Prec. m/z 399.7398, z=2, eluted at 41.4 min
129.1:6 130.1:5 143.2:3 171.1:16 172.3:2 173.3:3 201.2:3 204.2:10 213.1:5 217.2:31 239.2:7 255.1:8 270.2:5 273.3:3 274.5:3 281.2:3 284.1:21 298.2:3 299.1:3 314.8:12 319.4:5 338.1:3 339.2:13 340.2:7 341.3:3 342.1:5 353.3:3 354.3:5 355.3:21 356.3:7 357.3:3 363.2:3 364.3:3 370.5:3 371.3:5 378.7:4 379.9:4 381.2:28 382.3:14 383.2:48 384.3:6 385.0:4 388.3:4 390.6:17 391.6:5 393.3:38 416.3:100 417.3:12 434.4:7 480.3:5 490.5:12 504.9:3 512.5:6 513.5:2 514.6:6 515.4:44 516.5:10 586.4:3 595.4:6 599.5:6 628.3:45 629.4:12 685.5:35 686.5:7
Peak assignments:
y4+: 416.3
b4+: 383.2
y6+: 628.3
y5+: 515.4
y7+: 685.5
a4+: 355.3
b3+: 284.1
parent-H2O++: 390.6
b2+: 171.1
y6+ iso1: 629.4
y4+ iso1: 417.3
y6++: 314.8
y2+: 204.2
y5+ iso1: 516.5
y7+ iso1: 686.5
b4+ iso1: 384.3
b6+: 595.4
b5+: 480.3
a2+: 143.2
Candidates:
* LGLVPN(deam)GK (prob. 99%)
Mass error: +0.4 ppm
Matched intensity: 59%
Backbone bonds with an ion: 6 of 7
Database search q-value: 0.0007
Protein match: Phosphoribosylformylglycinamidine synthase (SAMN02745229_03150, A0A1M6BFQ8)
Residues: 1116-1123
Organism: Butyrivibrio fibrisolvens
Order taken from the database: G7-K8

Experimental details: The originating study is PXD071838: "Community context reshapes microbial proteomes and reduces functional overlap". Seven gut bacterial species were grown in YCFA medium with wheat straw fiber or fructose as single cultures, pairwise cultures and four-member consortia to test how community partners reshape each species' proteome. Cell pellets and culture supernatants were profiled by GeLC-MS/MS or fractionated shotgun proteomics. Protease used: trypsin. Precursors were fragmented using CID. Fragments were measured at unit resolution, so match them within 0.5 m/z.